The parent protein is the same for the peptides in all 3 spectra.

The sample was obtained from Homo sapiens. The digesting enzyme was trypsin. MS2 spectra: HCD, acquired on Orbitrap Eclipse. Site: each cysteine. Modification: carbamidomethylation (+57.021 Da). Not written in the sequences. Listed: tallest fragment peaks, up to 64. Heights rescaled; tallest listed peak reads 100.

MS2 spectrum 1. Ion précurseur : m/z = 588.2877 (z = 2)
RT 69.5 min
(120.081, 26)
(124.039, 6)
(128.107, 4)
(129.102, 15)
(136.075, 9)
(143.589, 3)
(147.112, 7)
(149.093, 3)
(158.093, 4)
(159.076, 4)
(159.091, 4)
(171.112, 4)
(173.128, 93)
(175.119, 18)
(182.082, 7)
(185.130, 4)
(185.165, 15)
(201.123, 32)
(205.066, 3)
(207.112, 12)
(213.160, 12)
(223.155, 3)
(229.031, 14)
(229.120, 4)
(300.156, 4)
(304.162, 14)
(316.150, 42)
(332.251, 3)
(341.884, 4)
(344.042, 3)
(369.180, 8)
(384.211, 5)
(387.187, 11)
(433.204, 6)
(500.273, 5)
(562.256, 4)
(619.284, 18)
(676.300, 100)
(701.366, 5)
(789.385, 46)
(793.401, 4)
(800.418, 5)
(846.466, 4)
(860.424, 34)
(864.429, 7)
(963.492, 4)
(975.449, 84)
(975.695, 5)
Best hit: SLDALGWEER (confident, 99%)
Matched peaks: 175.119 is y1, 304.162 is y2, 433.204 is y3, 619.284 is y4, 676.300 is y5, 789.385 is y6, 860.424 is y7, 975.449 is y8, 201.123 is b2, 316.150 is b3, 387.187 is b4, 500.273 is b5, 158.093 is y1-17, 369.180 is b4-18, 173.128 is a2, 171.112 is internal-LG, 185.130 is internal-AL, 229.120 is internal-LD, 300.156 is internal-LDA, 159.091 is imm W

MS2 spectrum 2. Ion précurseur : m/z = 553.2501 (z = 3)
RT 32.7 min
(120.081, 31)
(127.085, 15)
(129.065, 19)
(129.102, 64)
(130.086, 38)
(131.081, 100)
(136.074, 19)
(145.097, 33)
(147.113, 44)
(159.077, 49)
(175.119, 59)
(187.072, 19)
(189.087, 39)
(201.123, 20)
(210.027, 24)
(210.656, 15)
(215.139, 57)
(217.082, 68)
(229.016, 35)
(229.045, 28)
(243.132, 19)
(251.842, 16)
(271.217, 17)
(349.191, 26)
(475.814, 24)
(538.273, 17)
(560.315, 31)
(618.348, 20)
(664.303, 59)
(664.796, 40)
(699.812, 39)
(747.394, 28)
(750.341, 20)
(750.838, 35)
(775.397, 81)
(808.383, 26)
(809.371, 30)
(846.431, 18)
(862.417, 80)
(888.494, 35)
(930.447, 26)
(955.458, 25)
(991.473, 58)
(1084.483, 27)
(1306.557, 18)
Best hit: SATADQEFSKEDMAK (confident, 99%)
Matched peaks: 147.113 is y1, 349.191 is y3, 808.383 is y7, 955.458 is y8, 1084.483 is y9, 664.303 is y11(2+), 699.812 is y12(2+), 750.341 is y13(2+), 159.077 is b2, 129.102 is y1-18, 130.086 is y1-17, 201.123 is y2-17, 131.081 is a2, 120.081 is imm F, 750.838 is y13(2+) isotope

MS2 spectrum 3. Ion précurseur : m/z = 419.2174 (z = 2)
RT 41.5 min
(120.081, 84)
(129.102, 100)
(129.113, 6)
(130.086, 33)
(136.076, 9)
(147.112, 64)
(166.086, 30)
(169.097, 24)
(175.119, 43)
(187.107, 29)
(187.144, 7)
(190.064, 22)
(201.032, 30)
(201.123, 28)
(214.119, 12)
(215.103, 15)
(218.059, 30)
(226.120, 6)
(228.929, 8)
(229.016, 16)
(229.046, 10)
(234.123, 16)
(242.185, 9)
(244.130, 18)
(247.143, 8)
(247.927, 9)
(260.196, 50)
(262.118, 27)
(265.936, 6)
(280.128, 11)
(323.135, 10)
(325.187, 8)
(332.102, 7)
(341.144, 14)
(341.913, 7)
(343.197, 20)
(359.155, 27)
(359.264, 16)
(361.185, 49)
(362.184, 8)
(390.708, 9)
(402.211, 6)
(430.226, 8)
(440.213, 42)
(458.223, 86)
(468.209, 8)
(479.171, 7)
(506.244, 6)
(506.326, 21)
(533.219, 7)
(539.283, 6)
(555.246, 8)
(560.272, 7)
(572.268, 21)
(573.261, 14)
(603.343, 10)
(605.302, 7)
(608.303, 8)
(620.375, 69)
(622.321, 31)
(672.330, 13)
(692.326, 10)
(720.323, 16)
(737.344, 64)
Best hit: GCNFVLK (confident, 99%)
Matched peaks: 147.112 is y1, 260.196 is y2, 359.264 is y3, 506.326 is y4, 620.375 is y5, 390.708 is y6(2+), 218.059 is b2, 332.102 is b3, 479.171 is b4, 129.102 is y1-18, 130.086 is y1-17, 242.185 is y2-18, 603.343 is y5-17, 190.064 is a2, 361.185 is internal-NFV, 120.081 is imm F

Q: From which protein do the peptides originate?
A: 4'-phosphopantetheine phosphatase (PANK4, Q9NVE7).

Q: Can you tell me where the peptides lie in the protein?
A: GCNFVLK (154-160), SATADQEFSKEDMAK (279-293), SLDALGWEER (544-553).

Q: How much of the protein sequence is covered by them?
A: Coverage 4% (32/773 residues).